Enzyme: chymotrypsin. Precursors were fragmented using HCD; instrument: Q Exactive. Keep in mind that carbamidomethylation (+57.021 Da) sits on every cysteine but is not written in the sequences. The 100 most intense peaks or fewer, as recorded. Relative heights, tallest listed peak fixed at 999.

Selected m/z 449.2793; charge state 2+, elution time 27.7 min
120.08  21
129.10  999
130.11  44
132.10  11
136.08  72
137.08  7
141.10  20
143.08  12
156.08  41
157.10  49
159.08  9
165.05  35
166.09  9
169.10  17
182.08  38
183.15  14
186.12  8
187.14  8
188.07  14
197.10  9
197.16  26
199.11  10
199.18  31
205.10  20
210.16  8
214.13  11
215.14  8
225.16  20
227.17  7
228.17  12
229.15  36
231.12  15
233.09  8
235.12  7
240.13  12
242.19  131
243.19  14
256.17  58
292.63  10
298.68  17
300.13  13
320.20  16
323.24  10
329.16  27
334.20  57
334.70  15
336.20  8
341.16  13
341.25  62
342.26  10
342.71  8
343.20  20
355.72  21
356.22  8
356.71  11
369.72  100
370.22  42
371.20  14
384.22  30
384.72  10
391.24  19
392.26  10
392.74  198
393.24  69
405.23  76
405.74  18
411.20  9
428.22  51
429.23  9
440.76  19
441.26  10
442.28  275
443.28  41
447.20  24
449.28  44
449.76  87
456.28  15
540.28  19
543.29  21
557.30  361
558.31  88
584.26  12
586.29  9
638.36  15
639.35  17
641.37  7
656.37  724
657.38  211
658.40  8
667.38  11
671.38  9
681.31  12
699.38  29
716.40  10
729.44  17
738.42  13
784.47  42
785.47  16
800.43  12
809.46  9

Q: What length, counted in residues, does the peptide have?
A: 8 amino acid residues.

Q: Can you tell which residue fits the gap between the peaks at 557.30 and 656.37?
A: The gap amounts to 99.07; the matching residue is valine (V) at residue mass 99.07.

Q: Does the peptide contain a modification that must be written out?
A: Yes. On the peptide: deamidation on N4.

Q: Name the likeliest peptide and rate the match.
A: {"IKVN[Deamidated]GRPL": "99%"}

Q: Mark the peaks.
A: y1 = 132.10, int(GR) = 214.13, b2-NH3 = 225.16, int(KV) = 228.17, y2 = 229.15, b2 = 242.19, b2 isotope = 243.19, b3-H2O = 323.24, int(N[Deamidated]GR) = 329.16, b3 = 341.25, b3 isotope = 342.26, int(KVN[Deamidated]) = 343.20, y7-NH3(2+) = 384.22, y7-NH3(2+) isotope = 384.72, y7(2+) = 392.74, y7(2+) isotope = 393.24, int(VN[Deamidated]GR) = 428.22, y4 = 442.28, y4 isotope = 443.28, p(2+) = 449.28, b4 = 456.28, y5-NH3 = 540.28, y5 = 557.30, y5 isotope = 558.31, y6-NH3 = 639.35, y6 = 656.37, y6 isotope = 657.38, y7 = 784.47, y7 isotope = 785.47

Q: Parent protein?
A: Small ribosomal subunit protein uS9 (RPS16, P62249), residues 32 to 39.

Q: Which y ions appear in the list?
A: y1, y2, y4, y5, y6 and y7.